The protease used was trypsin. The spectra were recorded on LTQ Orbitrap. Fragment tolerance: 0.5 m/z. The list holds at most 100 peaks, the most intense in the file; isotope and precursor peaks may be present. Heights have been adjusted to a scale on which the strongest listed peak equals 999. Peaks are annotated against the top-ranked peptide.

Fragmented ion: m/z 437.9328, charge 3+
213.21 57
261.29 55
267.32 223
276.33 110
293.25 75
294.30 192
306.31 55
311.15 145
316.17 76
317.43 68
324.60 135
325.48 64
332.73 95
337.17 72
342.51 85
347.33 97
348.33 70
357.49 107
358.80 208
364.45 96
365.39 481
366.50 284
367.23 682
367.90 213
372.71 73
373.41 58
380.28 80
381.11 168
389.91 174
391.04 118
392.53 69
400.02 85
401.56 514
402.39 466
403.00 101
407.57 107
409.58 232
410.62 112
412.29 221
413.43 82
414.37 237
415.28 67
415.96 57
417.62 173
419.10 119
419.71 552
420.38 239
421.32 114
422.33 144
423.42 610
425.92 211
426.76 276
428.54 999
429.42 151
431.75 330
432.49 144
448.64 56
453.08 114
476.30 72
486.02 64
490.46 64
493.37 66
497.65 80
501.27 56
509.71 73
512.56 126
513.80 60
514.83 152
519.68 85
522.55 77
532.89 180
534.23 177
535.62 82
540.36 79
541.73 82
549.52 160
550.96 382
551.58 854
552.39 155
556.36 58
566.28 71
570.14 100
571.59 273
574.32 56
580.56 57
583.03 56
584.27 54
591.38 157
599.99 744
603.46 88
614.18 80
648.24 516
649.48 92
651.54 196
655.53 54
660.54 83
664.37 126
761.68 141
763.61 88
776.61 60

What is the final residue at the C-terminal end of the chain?
R, that is, arginine.

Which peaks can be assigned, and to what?
  294.30 y2
  423.42 y3
  551.58 y4
  664.37 y5
  332.73 y5^2+
  763.61 y6
  514.83 y8^2+
  571.59 y9^2+
  599.99 y10^2+
  549.52 b5
  761.68 b7
  552.39 y4 iso1

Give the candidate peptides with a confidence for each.
LGLHQVLQELR[+6.0201]
Match confidence: secure

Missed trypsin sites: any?
No site was missed.

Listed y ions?
y2, y3, y4, y5, y6, y8, y9 and y10.